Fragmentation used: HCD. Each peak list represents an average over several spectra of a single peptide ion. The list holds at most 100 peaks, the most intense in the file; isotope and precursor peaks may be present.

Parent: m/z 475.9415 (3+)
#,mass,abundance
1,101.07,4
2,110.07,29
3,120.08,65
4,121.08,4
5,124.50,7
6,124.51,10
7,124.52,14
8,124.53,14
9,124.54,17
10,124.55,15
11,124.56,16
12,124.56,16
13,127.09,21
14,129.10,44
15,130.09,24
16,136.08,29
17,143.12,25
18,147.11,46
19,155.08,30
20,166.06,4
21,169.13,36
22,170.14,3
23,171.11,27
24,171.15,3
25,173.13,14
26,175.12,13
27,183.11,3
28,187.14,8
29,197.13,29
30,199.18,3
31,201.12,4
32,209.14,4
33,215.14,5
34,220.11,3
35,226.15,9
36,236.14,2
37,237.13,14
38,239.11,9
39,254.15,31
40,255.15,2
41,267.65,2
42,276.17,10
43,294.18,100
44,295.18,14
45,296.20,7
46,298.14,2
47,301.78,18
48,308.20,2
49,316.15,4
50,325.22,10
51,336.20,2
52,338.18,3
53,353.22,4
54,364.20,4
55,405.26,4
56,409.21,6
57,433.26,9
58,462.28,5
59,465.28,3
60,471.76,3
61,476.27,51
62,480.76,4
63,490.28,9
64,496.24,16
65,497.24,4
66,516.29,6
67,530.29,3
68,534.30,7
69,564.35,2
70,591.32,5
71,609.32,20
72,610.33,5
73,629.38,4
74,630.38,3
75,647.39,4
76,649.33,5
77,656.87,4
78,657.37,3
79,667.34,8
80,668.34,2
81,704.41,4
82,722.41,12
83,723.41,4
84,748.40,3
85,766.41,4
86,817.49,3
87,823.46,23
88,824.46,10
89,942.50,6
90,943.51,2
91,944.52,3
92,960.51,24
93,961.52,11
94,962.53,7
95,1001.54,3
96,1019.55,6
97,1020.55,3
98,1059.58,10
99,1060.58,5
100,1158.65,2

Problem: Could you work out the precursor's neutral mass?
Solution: Take the m/z, subtract 1.00728, multiply what remains by 3, and you get 1424.803 Da.

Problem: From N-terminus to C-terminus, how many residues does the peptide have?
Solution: It has 13 residues.

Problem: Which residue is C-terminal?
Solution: The residue is lysine (K).

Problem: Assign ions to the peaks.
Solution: 110.07 = Imm-H | 120.08 = Imm-F | 121.08 = Imm-F iso1 | 127.09 = int. GP-CO | 129.10 = y1-H2O | 130.09 = y1-NH3 | 143.12 = a2 | 147.11 = y1 | 155.08 = int. GP | 169.13 = int. PV-CO | 170.14 = int. PV-CO iso1 | 171.11 = b2 | 173.13 = int. LS-CO | 183.11 = int. LS-H2O | 187.14 = int. TL-CO | 197.13 = int. PV | 201.12 = int. LS | 209.14 = int. VH-CO | 215.14 = int. TL | 237.13 = int. VH | 239.11 = int. HT | 254.15 = int. GPV | 255.15 = int. GPV iso1 | 276.17 = y2-H2O | 294.18 = y2 | 295.18 = y2 iso1 | 296.20 = int. PVV | 298.14 = int. LSD-H2O | 316.15 = int. LSD | 336.20 = int. VVH | 338.18 = int. VHT | 353.22 = int. GPVV | 409.21 = y3 | 433.26 = int. PVVH | 465.28 = int. HTLL | 471.76 = y8-H2O²⁺ | 480.76 = y8²⁺ | 496.24 = y4 | 497.24 = y4 iso1 | 530.29 = y9²⁺ | 534.30 = int. PVVHT | 609.32 = y5 | 610.33 = y5 iso1 | 647.39 = int. PVVHTL | 656.87 = y12²⁺ | 657.37 = y12²⁺ iso1 | 704.41 = b7 | 722.41 = y6 | 723.41 = y6 iso1 | 817.49 = b8 | 823.46 = y7 | 824.46 = y7 iso1 | 942.50 = y8-H2O | 943.51 = y8-H2O iso1 | 960.51 = y8 | 961.52 = y8 iso1 | 962.53 = y8 iso2 | 1059.58 = y9 | 1060.58 = y9 iso1 | 1158.65 = y10

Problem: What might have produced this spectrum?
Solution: LGPVVHTLLSDFK, near certain, 99%